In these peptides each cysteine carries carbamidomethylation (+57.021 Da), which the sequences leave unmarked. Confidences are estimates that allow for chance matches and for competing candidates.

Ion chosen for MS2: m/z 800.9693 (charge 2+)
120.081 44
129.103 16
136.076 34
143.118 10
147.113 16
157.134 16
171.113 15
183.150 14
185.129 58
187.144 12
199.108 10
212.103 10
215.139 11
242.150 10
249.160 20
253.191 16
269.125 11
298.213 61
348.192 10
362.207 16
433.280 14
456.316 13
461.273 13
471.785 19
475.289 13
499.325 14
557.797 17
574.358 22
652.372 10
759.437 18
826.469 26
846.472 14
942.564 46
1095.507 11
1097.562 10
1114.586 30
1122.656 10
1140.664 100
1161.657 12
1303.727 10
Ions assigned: y1-H2O (129.103), immonium Y (136.076), y1 (147.113), a2 (157.134), b2 (185.129), int TI-CO (187.144), int PT (199.108), int TI (215.139), b3 (298.213), int ALY (348.192), a4 (433.280), b4 (461.273), y10^2+ (471.785), y5 (475.289), y6 (574.358), y13^2+ (652.372), y10 (942.564), y12-H2O (1122.656), y12 (1140.664), y13 (1303.727)
Assignment: LALYPTPATVVGTIGK - probable, 90%
Mods: none
Elemental formula: C75H125N17O21
Share of listed intensity explained: 60%
Cleavages seen: 7 of 15
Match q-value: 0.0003
Protein match: Putative NADPH-flavin oxidoreductase (PBR_2706, D8DX83)
Protein positions: 9-24
Precursor neutral mass: 1599.924 Da
Residues the ladder does not order: L1-A2, P5-T6, P7-V10, G12-G15
Another precursor seems to contribute: GLSGQGDGPSVASFIQTDAAINPGNSGGALVNTK/4 at m/z 800.90, with b2 (171.113), y3 (362.207), y8 (759.437), y9 (846.472), y12 (1114.586)

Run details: The sample is from Segatella baroniae B14. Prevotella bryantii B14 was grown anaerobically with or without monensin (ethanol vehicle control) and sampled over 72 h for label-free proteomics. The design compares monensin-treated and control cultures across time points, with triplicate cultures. Experimental condition: strain: B14; material: cells; medium: M2-B. The protease used was trypsin. Instrument: Q Exactive HF (fragmentation by HCD).